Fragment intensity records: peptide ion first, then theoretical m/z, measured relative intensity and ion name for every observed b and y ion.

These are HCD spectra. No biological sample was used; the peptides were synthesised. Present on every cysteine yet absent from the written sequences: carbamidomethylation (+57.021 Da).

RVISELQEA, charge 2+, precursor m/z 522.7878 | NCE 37
219.098	3	y2
256.177	1	b2
347.156	1	y3
349.713	1	b6^2+
369.261	8	b3
456.293	5	b4
585.336	100	b5
698.420	48	b6
826.478	35	b7
955.521	2	b8

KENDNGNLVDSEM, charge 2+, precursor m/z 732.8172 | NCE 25
150.058	40	y1
279.101	15	y2
366.133	23	y3
443.207	31	b8^2+
481.160	19	y4
487.215	20	b4
492.741	14	b9^2+
593.770	23	b11^2+
772.322	28	b7
885.406	47	b8
984.474	100	b9
1099.501	39	b10
1186.533	24	b11

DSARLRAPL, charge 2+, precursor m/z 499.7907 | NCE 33
132.102	1	y1
203.066	5	b2
229.155	29	y2
274.103	1	b3
300.192	5	y3
350.198	17	b6^2+
363.243	1	y6^2+
398.761	3	y7^2+
430.204	3	b4
434.243	3	b8^2+
442.277	100	y8^2+
456.293	5	y4
543.289	1	b5
569.377	10	y5
699.390	1	b6
770.427	1	b7

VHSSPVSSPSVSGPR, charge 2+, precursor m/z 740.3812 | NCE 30
175.119	7	y1
237.135	75	b2
272.172	100	y2
324.167	18	b3
411.199	10	b4
508.251	1	b5
607.320	1	b6
690.847	30	y14^2+
699.378	9	y7
786.410	9	y8
873.442	13	y9
972.511	2	y10
1069.564	60	y11
1156.596	31	y12
1243.628	66	y13

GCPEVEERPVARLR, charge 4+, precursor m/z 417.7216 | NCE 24
175.119	1	y1
218.059	7	b2
332.874	1	y8^3+
408.911	3	y10^3+
434.285	1	y7^2+
451.925	2	y11^3+
484.276	100	y12^3+
498.807	1	y8^2+
563.328	1	y9^2+
612.862	7	y10^2+
677.383	5	y11^2+